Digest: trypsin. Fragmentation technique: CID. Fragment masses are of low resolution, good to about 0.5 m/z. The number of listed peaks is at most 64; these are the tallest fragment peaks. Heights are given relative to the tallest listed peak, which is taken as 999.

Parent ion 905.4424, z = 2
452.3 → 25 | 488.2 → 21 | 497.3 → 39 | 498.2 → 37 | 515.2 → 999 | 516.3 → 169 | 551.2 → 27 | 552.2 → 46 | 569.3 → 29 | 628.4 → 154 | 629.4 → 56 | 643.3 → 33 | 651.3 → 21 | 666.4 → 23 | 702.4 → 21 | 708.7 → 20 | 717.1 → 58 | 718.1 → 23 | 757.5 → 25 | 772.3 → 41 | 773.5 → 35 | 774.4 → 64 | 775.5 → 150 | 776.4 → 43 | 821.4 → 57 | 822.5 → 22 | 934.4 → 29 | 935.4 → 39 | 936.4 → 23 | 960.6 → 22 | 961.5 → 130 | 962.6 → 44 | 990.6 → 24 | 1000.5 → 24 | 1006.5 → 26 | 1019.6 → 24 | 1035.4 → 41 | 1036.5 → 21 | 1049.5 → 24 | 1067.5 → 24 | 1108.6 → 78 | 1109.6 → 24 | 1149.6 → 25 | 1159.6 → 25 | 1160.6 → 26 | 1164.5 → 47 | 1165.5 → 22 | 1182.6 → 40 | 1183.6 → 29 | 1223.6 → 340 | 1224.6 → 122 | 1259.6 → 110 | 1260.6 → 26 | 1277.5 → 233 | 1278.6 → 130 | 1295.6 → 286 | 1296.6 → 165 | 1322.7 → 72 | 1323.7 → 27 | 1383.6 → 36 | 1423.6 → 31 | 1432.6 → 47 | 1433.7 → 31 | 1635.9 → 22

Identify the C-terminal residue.
Arginine [R].

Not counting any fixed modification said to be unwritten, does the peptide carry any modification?
Yes, modified as follows: oxidation on M8.

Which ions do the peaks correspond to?
515.2 is y5, 628.4 is y6, 775.5 is y7, 961.5 is y9, 1108.6 is y10, 1223.6 is y11, 1322.7 is y12, 1423.6 is y13, 488.2 is b5, 702.4 is b7, 1035.4 is b10, 1182.6 is b11, 1295.6 is b12, 1635.9 is b16, 497.3 is y5-H2O, 757.5 is y7-H2O, 569.3 is b6-H2O, 1164.5 is b11-H2O, 1277.5 is b12-H2O, 516.3 is y5 13C, 629.4 is y6 13C, 776.4 is y7 13C, 962.6 is y9 13C, 1036.5 is b10 13C, 1109.6 is y10 13C, 1165.5 is b11-H2O 13C, 1183.6 is b11 13C, 1224.6 is y11 13C, 1278.6 is b12-H2O 13C, 1296.6 is b12 13C, 1323.7 is y12 13C

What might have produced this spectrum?
VEASTVDM[+15.9949]ADFIPATAR 90%

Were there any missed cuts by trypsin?
No.

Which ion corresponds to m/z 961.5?
m/z 961.5: y9, the last 9 residues (ADFIPATAR), charge 1+.

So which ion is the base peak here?
Peak at m/z 515.2, assigned y5: the last 5 residues (PATAR), charge 1+.

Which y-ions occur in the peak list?
y5, y6, y7, y9, y10, y11, y12 and y13.